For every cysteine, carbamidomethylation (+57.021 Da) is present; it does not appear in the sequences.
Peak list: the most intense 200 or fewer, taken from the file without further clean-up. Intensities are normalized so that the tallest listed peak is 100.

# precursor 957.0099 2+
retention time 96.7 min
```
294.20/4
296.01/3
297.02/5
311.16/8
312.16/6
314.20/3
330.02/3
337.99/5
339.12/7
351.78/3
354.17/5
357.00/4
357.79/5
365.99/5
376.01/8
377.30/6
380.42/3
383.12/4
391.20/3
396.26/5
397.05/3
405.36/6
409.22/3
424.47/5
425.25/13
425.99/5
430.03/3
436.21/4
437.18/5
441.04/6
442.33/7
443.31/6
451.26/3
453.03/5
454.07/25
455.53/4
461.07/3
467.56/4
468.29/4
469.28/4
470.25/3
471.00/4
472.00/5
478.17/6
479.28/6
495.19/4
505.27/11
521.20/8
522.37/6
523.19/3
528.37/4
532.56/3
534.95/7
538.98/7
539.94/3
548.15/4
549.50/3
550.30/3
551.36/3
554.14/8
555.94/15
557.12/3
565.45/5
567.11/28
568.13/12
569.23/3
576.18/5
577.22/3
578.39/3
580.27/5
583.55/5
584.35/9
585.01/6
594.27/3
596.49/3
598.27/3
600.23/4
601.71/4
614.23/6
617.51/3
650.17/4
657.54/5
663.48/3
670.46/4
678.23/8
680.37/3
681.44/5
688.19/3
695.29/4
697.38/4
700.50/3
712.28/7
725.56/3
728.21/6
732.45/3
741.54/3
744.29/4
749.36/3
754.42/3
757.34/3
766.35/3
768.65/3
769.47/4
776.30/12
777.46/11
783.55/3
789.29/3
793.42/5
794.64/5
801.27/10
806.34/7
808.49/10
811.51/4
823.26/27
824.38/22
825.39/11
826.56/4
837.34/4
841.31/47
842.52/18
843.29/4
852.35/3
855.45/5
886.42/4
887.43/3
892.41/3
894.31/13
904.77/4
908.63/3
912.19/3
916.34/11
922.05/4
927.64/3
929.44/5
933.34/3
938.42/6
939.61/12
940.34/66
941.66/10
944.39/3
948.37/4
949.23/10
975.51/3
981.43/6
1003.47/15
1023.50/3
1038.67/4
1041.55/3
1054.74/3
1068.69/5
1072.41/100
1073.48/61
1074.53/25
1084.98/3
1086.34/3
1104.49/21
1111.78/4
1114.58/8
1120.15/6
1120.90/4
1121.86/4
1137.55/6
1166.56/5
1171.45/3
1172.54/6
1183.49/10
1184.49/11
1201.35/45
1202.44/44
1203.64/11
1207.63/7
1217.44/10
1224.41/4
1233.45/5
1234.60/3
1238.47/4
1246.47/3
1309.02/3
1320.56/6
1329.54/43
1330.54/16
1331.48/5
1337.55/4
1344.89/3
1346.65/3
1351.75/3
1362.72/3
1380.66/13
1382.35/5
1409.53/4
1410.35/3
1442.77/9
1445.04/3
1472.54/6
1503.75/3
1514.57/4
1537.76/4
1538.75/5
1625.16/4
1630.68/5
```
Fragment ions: 1072.41 = y11, 1073.48 = y11 iso1, 841.31 = b8, 1201.35 = y12, 1329.54 = y13, 567.11 = b6-17, 823.26 = b8-18, 454.07 = b5-17, 1330.54 = y13 iso1, 1380.66 = a14, 776.30 = y8, 568.13 = b6-17 iso1, 505.27 = y5 or b10(2+), 1184.49 = y12-17, 1183.49 = y12-18, 584.35 = b6, 1442.77 = y14, 376.01 = y4, 712.28 = b7, 1320.56 = b13-17, 1137.55 = b11, 938.42 = b9, 576.18 = y6, 453.03 = b5-18, 695.29 = b7-17, 1224.41 = b12, 383.12 = b4-17, 471.00 = b5, 1337.55 = b13, 577.22 = y6 iso1
Top hit: NIGDALKEPAQSLAESAAK
Certainty: confident, 99%
Runners-up: nothing close
Modifications: none; Molecular formula: C81H137N23O30; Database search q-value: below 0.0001; Protein: Phosphotransferase RcsD (rcsD, P39838); Location: 468-486; Species: Escherichia coli; Precursor neutral mass: 1912.005 Da

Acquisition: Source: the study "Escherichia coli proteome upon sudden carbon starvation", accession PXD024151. organism=Escherichia coli. Recorded for this sample: material: cells. The sample was digested using trypsin. For these measurements the instrument was LTQ Orbitrap Elite and fragmentation was done by CID. Expect fragment mass errors of up to 0.5 m/z.